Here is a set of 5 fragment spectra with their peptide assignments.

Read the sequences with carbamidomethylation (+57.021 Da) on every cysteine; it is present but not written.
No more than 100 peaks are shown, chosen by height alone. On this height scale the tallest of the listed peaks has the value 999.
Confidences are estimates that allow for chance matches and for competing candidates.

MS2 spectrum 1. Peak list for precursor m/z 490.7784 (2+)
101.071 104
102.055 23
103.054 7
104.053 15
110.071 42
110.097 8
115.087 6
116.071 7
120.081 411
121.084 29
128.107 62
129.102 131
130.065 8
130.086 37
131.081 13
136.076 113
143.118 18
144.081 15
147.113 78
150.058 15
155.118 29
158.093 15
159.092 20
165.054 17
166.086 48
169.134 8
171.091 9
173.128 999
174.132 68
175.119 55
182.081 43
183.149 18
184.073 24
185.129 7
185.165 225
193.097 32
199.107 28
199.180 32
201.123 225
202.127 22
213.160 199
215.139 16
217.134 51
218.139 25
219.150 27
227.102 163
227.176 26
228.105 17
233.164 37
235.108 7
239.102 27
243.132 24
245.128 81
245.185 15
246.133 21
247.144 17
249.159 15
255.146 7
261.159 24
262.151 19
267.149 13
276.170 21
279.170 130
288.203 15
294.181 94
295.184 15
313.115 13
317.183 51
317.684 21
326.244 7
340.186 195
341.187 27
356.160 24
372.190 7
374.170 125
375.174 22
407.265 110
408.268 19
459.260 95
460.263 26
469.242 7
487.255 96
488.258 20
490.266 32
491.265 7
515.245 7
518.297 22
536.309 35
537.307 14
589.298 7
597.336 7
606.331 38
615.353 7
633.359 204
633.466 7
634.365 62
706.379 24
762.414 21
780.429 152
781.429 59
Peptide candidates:
* TVFPELFK (confidence 0.99)
Formula: C49H73N9O12 | Share of listed intensity explained: 68% | Bond coverage: 6 of 7 | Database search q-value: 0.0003 | Protein's organism: Neurospora crassa | Stretches of unproven order: T1-V2
Assigned peaks:
a2	173.13
F immonium	120.08
b2	201.12
y5	633.36
int. PEL	340.19
int. PE	227.10
y6	780.43
y1-H2O	129.10
int. FPE	374.17
y3	407.27
int. FPEL	487.26
y2	294.18
int. FP	245.13
y1	147.11
a2 13C	174.13
y5 13C	634.37
y6 13C	781.43
y5^2	317.18
int. FP-CO	217.13
y1-NH3	130.09
int. LF-CO	233.16
y4	536.31
F immonium 13C	121.08
int. PE-CO	199.11
int. PEL 13C	341.19
int. VF-CO	219.15
int. LF	261.16
int. EL	243.13
int. FPE-H2O	356.16
E immonium	102.06
int. FPE 13C	375.17
y4-H2O	518.30
b2 13C	202.13
y6-H2O	762.41
y5^2 13C	317.68
int. FP 13C	246.13
y2-H2O	276.17
int. FPEL 13C	488.26
y3 13C	408.27
int. PE 13C	228.11
int. VF	247.14
int. EL-CO	215.14
y2 13C	295.18
y5-H2O	615.35

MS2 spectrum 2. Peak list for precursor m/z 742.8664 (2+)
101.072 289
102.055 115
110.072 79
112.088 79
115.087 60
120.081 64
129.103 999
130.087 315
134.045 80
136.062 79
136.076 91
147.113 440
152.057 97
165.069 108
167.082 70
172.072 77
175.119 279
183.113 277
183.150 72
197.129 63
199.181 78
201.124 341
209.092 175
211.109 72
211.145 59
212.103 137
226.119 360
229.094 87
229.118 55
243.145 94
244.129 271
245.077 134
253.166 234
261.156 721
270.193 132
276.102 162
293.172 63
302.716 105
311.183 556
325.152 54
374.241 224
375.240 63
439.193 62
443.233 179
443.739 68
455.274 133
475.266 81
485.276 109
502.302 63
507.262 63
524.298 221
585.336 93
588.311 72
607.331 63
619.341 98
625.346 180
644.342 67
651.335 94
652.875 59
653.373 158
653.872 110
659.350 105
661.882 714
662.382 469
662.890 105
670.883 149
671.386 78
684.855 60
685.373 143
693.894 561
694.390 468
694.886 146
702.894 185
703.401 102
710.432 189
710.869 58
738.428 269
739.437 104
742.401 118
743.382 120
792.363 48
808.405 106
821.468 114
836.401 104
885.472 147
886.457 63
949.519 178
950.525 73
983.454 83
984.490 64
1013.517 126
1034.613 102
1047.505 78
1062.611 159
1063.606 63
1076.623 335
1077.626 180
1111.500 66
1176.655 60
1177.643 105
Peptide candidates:
* IRANS[Phospho]TIM[Oxidation]QLNK (confidence 0.85)
* IRANST[Phospho]IM[Oxidation]QLNK (confidence 0.10)
The site of the modification is ambiguous.
Formula: C58H106N19O22PS | Share of listed intensity explained: 36% | Bond coverage: 7 of 11 | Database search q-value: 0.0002 | Protein's organism: Neurospora crassa | Stretches of unproven order: I1-R2, A3-N4, S5-I7
Assigned peaks, taking the likeliest candidate:
y1-H2O	129.10
y2	261.16
y1	147.11
y1-NH3	130.09
Q immonium	101.07
y2-NH3	244.13
b7-H3PO4	738.43
b2-NH3	253.17
y3	374.24
b5-H3PO4	524.30
b6-H3PO4	625.35
b8-H3PO4^2	443.23
b4	455.27
b2	270.19
b9-H3PO4	1013.52
y4-NH3	485.28
a7	808.41
b7-H3PO4 13C	739.44
b7	836.40
y2-H2O	243.15
y5-CH4SO	585.34
R-NH3 immonium	112.09
b9-CH4SO	1047.51
b8-H3PO4^2 13C	443.74
b9	1111.50
y4	502.30
b9-H3PO4^2	507.26
parent-CH4SO^2	710.87

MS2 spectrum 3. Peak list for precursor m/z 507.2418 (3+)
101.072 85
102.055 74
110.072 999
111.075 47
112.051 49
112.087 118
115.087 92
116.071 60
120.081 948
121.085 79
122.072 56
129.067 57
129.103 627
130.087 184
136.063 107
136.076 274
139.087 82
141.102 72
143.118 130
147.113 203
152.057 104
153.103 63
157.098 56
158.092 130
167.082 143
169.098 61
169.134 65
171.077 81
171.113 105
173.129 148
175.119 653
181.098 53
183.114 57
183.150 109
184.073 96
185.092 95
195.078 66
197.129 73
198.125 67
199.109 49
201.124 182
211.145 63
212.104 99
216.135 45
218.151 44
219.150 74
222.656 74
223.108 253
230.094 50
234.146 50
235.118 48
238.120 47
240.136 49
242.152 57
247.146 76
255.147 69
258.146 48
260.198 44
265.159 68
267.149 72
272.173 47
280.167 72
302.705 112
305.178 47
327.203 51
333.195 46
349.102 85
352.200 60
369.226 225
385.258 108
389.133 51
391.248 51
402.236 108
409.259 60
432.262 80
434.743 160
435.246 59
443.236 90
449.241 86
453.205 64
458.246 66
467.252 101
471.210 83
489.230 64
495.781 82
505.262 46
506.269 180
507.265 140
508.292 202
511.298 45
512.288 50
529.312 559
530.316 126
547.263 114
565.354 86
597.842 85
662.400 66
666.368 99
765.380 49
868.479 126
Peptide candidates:
* KSS[Phospho]M[Oxidation]PNLHPSGIR (confidence 0.85)
* KS[Phospho]SM[Oxidation]PNLHPSGIR (confidence 0.10)
The site of the modification is ambiguous.
Formula: C60H103N20O22PS | Share of listed intensity explained: 27% | Bond coverage: 6 of 12 | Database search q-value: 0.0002 | Protein's organism: Neurospora crassa | Stretches of unproven order: K1-S2, S3-M4, P5-L7, S10-I12
Assigned peaks, taking the likeliest candidate:
H immonium	110.07
y1	175.12
y5	529.31
y1-NH3	158.09
y5 13C	530.32
R-NH3 immonium	112.09
y6	666.37
y9^2	495.78
y4	432.26
y5^2	265.16
b2-H2O	198.13
y5-NH3	512.29
int. SGI-H2O	240.14
b2-NH3	199.11
int. SGI	258.15
H immonium 13C	111.08
y5-H2O	511.30
b2	216.14

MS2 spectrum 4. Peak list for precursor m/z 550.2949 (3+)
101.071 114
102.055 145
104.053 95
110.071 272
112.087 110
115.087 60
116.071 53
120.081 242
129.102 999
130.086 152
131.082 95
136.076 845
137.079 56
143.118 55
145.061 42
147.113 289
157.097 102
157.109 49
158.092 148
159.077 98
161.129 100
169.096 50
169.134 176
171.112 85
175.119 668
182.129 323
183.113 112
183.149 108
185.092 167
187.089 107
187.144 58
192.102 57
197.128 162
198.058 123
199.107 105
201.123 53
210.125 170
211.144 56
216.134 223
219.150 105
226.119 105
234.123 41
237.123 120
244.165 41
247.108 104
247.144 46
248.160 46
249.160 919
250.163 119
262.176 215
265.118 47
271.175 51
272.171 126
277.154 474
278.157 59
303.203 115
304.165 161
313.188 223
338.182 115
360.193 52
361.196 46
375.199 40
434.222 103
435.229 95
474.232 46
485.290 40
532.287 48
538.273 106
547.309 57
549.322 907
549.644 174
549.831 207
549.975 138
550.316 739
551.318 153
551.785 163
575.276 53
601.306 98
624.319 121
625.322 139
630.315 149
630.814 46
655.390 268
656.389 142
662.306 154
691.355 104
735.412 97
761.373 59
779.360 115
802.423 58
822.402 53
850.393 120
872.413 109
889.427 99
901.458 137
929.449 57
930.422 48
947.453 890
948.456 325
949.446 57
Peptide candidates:
* IYLPSKPATQSSNSR (confidence 0.99)
Formula: C71H117N21O24 | Share of listed intensity explained: 34% | Bond coverage: 7 of 14 | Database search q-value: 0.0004 | Protein's organism: Neurospora crassa | Stretches of unproven order: I1-Y2, P4-S5, T9-S14
Assigned peaks:
a2	249.16
y9	947.45
Y immonium	136.08
y1	175.12
b2	277.15
y9 13C	948.46
int. PSK	313.19
y12^2	630.32
y1-NH3	158.09
y8	850.39
a2 13C	250.16
y7	779.36
Q immonium	101.07
R-NH3 immonium	112.09
y10^2	538.27
b2 13C	278.16
y9-H2O	929.45
Y immonium 13C	137.08
y1-H2O	157.11
y9-NH3	930.42
y12^2 13C	630.81
y9^2	474.23

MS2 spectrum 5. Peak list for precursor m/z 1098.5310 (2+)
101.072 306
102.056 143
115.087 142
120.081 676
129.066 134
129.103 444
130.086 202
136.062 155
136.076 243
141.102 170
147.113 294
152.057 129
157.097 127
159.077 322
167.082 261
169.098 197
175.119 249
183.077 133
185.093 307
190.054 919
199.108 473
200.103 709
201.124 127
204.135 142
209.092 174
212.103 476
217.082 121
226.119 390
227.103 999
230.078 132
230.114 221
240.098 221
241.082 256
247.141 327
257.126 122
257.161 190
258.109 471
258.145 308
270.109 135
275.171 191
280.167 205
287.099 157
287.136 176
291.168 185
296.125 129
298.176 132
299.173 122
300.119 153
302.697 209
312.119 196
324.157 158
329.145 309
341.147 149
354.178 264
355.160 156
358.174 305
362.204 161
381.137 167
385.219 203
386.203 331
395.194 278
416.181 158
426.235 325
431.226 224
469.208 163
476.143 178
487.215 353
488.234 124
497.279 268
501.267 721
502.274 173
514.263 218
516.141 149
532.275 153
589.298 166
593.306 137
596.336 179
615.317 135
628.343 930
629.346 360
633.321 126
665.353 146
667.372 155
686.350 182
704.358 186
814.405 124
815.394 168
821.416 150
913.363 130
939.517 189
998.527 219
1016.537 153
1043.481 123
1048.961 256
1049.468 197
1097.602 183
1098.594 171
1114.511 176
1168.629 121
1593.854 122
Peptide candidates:
* ASAQEPSIQAVALQATTS[Phospho]ASGK (confidence 0.90)
Formula: C88H151N26O37P | Share of listed intensity explained: 21% | Bond coverage: 10 of 21 | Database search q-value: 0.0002 | Protein's organism: Neurospora crassa | Stretches of unproven order: A1-S2, P6-V11, L13-S18
Assigned peaks:
b3-H2O	212.10
y1-H2O	129.10
b5	487.22
b2	159.08
Q immonium	101.07
b4	358.17
y1	147.11
y5-H3PO4	431.23
b3	230.11
y1-NH3	130.09
y8-H3PO4	704.36
y3	291.17
y11	1114.51
b5-H2O	469.21
y4	362.20
y11-H3PO4	1016.54
y6-H3PO4	532.28
b4-NH3	341.15
E immonium	102.06
y2	204.14
y9-NH3	913.36
y7-H3PO4	633.32
y10	1043.48

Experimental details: Taxonomy: Neurospora crassa. The proteins were cleaved with trypsin. The measurements were made on Q Exactive.